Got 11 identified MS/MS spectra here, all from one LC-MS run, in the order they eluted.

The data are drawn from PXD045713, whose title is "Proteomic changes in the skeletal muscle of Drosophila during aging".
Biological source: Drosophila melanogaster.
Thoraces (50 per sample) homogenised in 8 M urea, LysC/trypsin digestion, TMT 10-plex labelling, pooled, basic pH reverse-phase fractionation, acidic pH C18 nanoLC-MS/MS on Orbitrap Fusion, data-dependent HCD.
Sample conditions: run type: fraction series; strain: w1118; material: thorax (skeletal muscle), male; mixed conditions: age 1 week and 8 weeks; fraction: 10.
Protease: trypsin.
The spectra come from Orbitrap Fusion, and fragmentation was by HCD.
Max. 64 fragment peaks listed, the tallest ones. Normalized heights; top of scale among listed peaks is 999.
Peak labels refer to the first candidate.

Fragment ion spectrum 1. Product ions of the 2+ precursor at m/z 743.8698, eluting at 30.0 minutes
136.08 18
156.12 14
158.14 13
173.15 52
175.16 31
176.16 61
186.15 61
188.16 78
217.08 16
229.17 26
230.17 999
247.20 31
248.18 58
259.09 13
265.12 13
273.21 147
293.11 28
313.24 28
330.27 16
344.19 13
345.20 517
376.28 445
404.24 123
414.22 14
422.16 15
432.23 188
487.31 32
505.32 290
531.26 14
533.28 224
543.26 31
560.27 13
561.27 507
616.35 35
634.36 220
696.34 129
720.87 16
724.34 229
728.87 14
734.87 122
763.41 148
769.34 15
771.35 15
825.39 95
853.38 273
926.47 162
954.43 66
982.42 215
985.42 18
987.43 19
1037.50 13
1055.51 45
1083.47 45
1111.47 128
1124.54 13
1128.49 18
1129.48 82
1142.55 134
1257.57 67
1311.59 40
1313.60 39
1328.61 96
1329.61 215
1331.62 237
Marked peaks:
376.28 → y1 +K(tmt)
505.32 → y2 +E
634.36 → y3 +E
763.41 → y4 +E
926.47 → y5 +Y
1055.51 → y6 +E
1142.55 → y7 +S
345.20 → b1 +(tmt)-D
432.23 → b2 +S
561.27 → b3 +E
724.34 → b4 +Y
853.38 → b5 +E
982.42 → b6 +E
1111.47 → b7 +E
487.31 → y2-H2O
616.35 → y3-H2O
1037.50 → y6-H2O
1124.54 → y7-H2O
414.22 → b2-H2O
543.26 → b3-H2O
404.24 → a2
533.28 → a3
696.34 → a4
825.39 → a5
954.43 → a6
1083.47 → a7
734.87 → p-H2O^2+
217.08 → internal SE
259.09 → internal EE
265.12 → internal EY-CO
293.11 → internal EY
422.16 → internal EYE
136.08 → immonium Y
230.17 → tag ion
Peptide: (tmt)-DSEYEEEK(tmt), probability 0.99

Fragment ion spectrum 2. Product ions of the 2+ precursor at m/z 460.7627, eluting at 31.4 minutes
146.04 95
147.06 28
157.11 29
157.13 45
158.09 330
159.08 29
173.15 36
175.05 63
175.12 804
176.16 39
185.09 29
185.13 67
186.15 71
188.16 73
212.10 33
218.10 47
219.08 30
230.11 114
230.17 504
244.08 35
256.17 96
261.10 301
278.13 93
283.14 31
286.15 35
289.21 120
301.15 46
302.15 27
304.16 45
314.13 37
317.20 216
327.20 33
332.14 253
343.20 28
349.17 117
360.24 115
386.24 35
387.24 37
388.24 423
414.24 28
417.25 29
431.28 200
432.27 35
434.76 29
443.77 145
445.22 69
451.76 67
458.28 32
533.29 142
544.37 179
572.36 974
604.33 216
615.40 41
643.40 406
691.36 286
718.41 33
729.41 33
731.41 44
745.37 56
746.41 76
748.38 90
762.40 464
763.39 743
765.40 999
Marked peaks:
175.12 → y1 +R
278.13 → y2 +C
349.17 → y3 +A
533.29 → y5 +AI
604.33 → y6 +A
317.20 → b1 +[+229.1629]-S
388.24 → b2 +A
572.36 → b4 +AI
643.40 → b5 +A
746.41 → b6 +C
157.11 → y1-H2O
158.09 → y1-NH3
261.10 → y2-NH3
332.14 → y3-NH3
445.22 → y4-NH3
289.21 → a1
360.24 → a2
431.28 → a3
544.37 → a4
615.40 → a5
718.41 → a6
451.76 → p-H2O^2+
147.06 → internal AC-CO
157.13 → internal AI-CO
175.05 → internal AC
185.13 → internal AI
256.17 → internal AAI
327.20 → internal AAIA
230.17 → tag ion
Peptide: [+229.1629]-SAAIACR, probability 0.90

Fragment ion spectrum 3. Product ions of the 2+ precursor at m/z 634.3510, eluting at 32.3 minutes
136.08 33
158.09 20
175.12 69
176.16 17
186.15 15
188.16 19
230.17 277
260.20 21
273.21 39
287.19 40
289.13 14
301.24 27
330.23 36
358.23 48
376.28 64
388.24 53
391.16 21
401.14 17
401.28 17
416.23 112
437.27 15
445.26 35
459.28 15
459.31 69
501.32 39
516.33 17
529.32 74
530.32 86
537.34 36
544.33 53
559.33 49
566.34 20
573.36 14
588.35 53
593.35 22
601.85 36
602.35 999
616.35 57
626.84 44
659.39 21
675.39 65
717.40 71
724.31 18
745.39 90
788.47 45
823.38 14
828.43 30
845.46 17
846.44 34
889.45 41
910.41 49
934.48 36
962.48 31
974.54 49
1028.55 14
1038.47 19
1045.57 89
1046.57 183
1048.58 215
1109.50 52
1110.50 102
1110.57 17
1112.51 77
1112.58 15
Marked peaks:
376.28 → y1 +K(tmt)
287.19 → b1 +(tmt)-G
416.23 → b2 +E
529.32 → b3 +L
616.35 → b4 +S
745.39 → b5 +E
459.31 → y2-CH4SO
675.39 → y4-CH4SO
788.47 → y5-CH4SO
828.43 → b6-CH4SO
388.24 → a2
501.32 → a3
588.35 → a4
717.40 → a5
602.35 → p-CH4SO^2+
230.17 → tag ion
Peptide: (tmt)-GELSEM(ox)K(tmt), probability 0.90

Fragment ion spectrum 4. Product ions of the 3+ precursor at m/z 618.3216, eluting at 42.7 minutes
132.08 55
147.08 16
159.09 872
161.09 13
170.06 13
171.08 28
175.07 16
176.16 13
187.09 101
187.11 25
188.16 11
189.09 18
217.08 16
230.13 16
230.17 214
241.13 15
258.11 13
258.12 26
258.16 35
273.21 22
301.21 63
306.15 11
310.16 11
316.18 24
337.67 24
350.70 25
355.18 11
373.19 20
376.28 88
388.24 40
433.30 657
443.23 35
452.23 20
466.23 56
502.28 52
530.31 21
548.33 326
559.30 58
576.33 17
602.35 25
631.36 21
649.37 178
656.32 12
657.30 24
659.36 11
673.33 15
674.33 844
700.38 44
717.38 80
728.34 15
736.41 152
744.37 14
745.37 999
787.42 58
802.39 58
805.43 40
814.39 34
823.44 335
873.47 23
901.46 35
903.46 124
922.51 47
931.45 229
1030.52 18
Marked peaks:
376.28 → y1 +K(tmt)
433.30 → y2 +G
548.33 → y3 +D
649.37 → y4 +T
736.41 → y5 +S
823.44 → y6 +S
922.51 → y7 +V
301.21 → b1 +(tmt)-A
388.24 → b2 +S
502.28 → b3 +N
559.30 → b4 +G
674.33 → b5 +D
745.37 → b6 +A
931.45 → b7 +W
1030.52 → b8 +V
530.31 → y3-H2O
631.36 → y4-H2O
316.18 → y4-H2O^2+
805.43 → y6-H2O
656.32 → b5-H2O
657.30 → b5-NH3
728.34 → b6-NH3
273.21 → a1
717.38 → a6
903.46 → a7
147.08 → internal SS-CO
161.09 → internal ST-CO
171.08 → internal ST-H2O
175.07 → internal SS
187.11 → internal VS
189.09 → internal ST
217.08 → internal TD
230.13 → internal AW-CO
258.12 → internal AW
355.18 → internal WVS-H2O
373.19 → internal WVS
159.09 → immonium W
230.17 → tag ion
Peptide: (tmt)-ASNGDAWVSSTDGK(tmt), probability 0.99

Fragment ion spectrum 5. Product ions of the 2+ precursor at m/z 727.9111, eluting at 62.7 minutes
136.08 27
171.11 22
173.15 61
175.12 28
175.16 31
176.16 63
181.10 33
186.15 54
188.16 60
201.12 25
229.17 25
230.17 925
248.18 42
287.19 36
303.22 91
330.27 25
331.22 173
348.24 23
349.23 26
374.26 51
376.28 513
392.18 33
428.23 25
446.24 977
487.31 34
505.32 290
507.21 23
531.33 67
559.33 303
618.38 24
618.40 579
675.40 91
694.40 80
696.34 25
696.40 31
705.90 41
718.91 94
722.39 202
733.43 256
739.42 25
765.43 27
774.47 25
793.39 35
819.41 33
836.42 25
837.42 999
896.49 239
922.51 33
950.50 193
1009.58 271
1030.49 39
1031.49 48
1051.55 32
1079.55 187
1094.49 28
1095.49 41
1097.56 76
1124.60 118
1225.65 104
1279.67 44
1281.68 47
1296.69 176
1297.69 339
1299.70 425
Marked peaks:
376.28 → y1 +K(tmt)
505.32 → y2 +E
618.40 → y3 +I
733.43 → y4 +D
896.49 → y5 +Y
1009.58 → y6 +L
1124.60 → y7 +D
331.22 → b1 +(tmt)-T
446.24 → b2 +D
559.33 → b3 +L
722.39 → b4 +Y
837.42 → b5 +D
950.50 → b6 +I
1079.55 → b7 +E
487.31 → y2-H2O
428.23 → b2-H2O
819.41 → b5-H2O
303.22 → a1
531.33 → a3
694.40 → a4
922.51 → a6
1051.55 → a7
718.91 → p-H2O^2+
392.18 → internal DLY
507.21 → internal DLYD
136.08 → immonium Y
230.17 → tag ion
Peptide: (tmt)-TDLYDIEK(tmt), probability 0.99

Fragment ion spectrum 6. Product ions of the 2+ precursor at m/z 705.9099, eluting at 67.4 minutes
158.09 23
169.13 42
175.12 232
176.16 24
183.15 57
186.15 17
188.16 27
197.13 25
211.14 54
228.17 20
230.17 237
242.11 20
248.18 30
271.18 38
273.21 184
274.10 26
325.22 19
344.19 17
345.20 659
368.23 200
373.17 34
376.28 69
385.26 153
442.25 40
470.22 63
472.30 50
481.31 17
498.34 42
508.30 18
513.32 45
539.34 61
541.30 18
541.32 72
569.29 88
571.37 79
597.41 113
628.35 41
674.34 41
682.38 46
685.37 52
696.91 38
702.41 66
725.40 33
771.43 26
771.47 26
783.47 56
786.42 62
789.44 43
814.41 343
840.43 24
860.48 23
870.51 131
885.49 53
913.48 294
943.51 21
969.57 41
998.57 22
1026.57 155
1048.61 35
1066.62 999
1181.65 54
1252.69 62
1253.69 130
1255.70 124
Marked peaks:
175.12 → y1 +R
385.26 → y3 +PL
498.34 → y4 +I
597.41 → y5 +V
783.47 → y7 +GE
870.51 → y8 +S
969.57 → y9 +V
1066.62 → y10 +P
345.20 → b1 +(tmt)-D
442.25 → b2 +P
541.32 → b3 +V
628.35 → b4 +S
685.37 → b5 +G
814.41 → b6 +E
913.48 → b7 +V
1026.57 → b8 +I
158.09 → y1-NH3
271.18 → y2-NH3
368.23 → y3-NH3
481.31 → y4-NH3
1048.61 → y10-H2O
513.32 → a3
786.42 → a6
885.49 → a7
998.57 → a8
696.91 → p-H2O^2+
169.13 → internal PV-CO
183.15 → internal IP-CO
197.13 → internal PV
211.14 → internal IP
274.10 → internal SGE
373.17 → internal VSGE
470.22 → internal PVSGE
569.29 → internal PVSGEV
230.17 → tag ion
Peptide: (tmt)-DPVSGEVIPLR, probability 0.99

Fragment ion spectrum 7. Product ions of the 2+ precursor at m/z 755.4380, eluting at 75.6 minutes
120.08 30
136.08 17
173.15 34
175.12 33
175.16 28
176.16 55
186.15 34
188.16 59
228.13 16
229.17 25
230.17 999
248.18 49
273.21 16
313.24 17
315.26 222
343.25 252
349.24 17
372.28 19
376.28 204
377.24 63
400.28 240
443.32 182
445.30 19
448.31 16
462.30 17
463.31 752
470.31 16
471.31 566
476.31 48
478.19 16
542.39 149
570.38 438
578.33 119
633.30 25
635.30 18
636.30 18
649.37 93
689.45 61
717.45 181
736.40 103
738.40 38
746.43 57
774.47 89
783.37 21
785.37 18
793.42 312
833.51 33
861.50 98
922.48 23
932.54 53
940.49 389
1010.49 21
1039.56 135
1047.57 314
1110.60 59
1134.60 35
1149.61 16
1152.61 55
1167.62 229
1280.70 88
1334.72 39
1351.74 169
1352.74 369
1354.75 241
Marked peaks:
376.28 → y1 +K(tmt)
463.31 → y2 +S
578.33 → y3 +D
649.37 → y4 +A
736.40 → y5 +S
793.42 → y6 +G
940.49 → y7 +F
1039.56 → y8 +V
1110.60 → y9 +A
1167.62 → y10 +G
343.25 → b1 +(tmt)-L
400.28 → b2 +G
471.31 → b3 +A
570.38 → b4 +V
717.45 → b5 +F
774.47 → b6 +G
861.50 → b7 +S
932.54 → b8 +A
1047.57 → b9 +D
1134.60 → b10 +S
445.30 → y2-H2O
922.48 → y7-H2O
1149.61 → y10-H2O
315.26 → a1
372.28 → a2
443.32 → a3
542.39 → a4
689.45 → a5
833.51 → a7
746.43 → p-H2O^2+
228.13 → internal GAV
120.08 → immonium F
230.17 → tag ion
Peptide: (tmt)-LGAVFGSADSK(tmt), probability 0.99

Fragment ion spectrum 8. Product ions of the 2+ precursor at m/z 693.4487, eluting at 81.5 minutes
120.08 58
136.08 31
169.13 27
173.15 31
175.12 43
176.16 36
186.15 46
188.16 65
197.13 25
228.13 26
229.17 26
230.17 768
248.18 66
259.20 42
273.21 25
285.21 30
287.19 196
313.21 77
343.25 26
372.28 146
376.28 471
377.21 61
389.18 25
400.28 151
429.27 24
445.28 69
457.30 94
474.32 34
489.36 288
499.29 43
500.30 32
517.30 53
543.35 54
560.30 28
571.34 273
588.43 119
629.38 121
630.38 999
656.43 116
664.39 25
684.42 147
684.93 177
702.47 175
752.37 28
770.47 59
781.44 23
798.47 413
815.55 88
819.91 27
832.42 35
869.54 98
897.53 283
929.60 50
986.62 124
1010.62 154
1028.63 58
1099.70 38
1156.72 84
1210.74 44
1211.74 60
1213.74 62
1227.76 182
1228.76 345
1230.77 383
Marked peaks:
376.28 → y1 +K(tmt)
489.36 → y2 +L
588.43 → y3 +V
702.47 → y4 +N
815.55 → y5 +L
929.60 → y6 +N
986.62 → y7 +G
1099.70 → y8 +L
287.19 → b1 +(tmt)-G
400.28 → b2 +L
457.30 → b3 +G
571.34 → b4 +N
684.42 → b5 +L
798.47 → b6 +N
897.53 → b7 +V
1010.62 → b8 +L
781.44 → b6-NH3
259.20 → a1
372.28 → a2
543.35 → a4
656.43 → a5
770.47 → a6
869.54 → a7
684.93 → p-NH3^2+
228.13 → internal NL
230.17 → tag ion
Peptide: (tmt)-GLGNLNVLK(tmt), probability 0.99

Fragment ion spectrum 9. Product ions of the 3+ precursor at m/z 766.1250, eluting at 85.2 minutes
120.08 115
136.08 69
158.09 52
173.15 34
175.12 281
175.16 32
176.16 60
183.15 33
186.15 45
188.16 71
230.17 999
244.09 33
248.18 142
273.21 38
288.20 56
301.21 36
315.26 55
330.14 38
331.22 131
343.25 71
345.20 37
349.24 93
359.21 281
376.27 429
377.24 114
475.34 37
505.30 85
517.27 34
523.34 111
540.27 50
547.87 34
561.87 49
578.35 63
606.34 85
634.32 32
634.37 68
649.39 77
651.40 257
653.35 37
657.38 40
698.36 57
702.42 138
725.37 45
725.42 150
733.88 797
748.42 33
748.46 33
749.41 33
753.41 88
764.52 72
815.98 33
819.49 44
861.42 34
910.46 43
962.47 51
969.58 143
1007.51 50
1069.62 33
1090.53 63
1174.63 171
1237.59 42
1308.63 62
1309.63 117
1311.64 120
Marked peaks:
376.27 → y1 +K[+229.1629]
475.34 → y2 +V
578.35 → y3 +C
649.39 → y4 +A
748.46 → y5 +V
819.49 → y6 +A
1174.63 → y9 +PEE
815.98 → y11^2+ +VK[+229.1629]
969.58 → y14^2+ +PPI
359.21 → b1 +[+229.1629]-E
561.87 → b6^2+
331.22 → a1
764.52 → internal PPIVK[+229.1629]
230.17 → tag ion
Peptide: [+229.1629]-EPPIVK[+229.1629]PEEAVACVK[+229.1629], probability 0.90

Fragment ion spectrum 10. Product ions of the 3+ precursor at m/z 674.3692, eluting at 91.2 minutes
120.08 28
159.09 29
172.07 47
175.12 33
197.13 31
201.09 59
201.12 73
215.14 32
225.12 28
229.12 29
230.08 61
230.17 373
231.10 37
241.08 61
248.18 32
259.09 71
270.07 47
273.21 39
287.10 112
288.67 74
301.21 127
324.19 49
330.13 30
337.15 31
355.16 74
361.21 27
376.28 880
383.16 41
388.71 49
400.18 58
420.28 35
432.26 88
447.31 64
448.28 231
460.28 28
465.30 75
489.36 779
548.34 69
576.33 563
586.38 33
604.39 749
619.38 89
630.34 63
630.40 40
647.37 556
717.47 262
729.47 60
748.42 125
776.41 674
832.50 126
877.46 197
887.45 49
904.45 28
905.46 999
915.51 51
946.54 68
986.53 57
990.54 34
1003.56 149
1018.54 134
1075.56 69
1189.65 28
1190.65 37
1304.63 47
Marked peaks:
376.28 → y1 +K(tmt)
489.36 → y2 +I
604.39 → y3 +D
717.47 → y4 +L
832.50 → y5 +D
946.54 → y6 +N
1003.56 → y7 +G
301.21 → b1 +(tmt)-A
448.28 → b2 +F
576.33 → b3 +Q
647.37 → b4 +A
776.41 → b5 +E
905.46 → b6 +E
1018.54 → b7 +L
1075.56 → b8 +G
1304.63 → b10 +ND
586.38 → y3-H2O
986.53 → y7-NH3
630.34 → b4-NH3
887.45 → b6-H2O
273.21 → a1
420.28 → a2
548.34 → a3
619.38 → a4
748.42 → a5
877.46 → a6
990.54 → a7
172.07 → internal GN
201.09 → internal AE
201.12 → internal DL-CO
229.12 → internal DL
230.08 → internal ND
231.10 → internal EE-CO
241.08 → internal EE-H2O
259.09 → internal EE
287.10 → internal GND
330.13 → internal AEE
400.18 → internal LGND
120.08 → immonium F
230.17 → tag ion
Peptide: (tmt)-AFQAEELGNDLDIK(tmt), probability 0.99

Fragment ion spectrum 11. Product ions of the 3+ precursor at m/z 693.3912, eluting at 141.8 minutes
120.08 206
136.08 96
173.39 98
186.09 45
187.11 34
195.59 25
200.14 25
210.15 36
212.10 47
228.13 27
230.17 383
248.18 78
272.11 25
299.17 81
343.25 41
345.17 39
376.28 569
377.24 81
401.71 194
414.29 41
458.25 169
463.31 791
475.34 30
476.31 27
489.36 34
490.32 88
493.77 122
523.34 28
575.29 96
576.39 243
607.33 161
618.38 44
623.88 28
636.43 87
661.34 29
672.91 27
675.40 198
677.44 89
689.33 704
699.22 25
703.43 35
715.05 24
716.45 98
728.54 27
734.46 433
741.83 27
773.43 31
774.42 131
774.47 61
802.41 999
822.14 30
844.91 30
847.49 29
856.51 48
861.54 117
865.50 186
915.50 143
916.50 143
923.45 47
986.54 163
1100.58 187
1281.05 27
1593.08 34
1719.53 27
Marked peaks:
376.28 → y1 +K(tmt)
463.31 → y2 +S
576.39 → y3 +L
677.44 → y4 +T
734.46 → y5 +G
865.50 → y6 +M
575.29 → b3 +(tmt)-DTE
689.33 → b4 +N
802.41 → b5 +I
915.50 → b6 +I
986.54 → b7 +A
1100.58 → b8 +N
716.45 → y5-H2O
847.49 → y6-H2O
661.34 → a4
774.42 → a5
186.09 → internal AN
200.14 → internal NI-CO
228.13 → internal NI
299.17 → internal IAN
230.17 → tag ion
916.50 → b6 isotope
Peptide: (tmt)-DTENIIANLMGTLSK(tmt), probability 0.99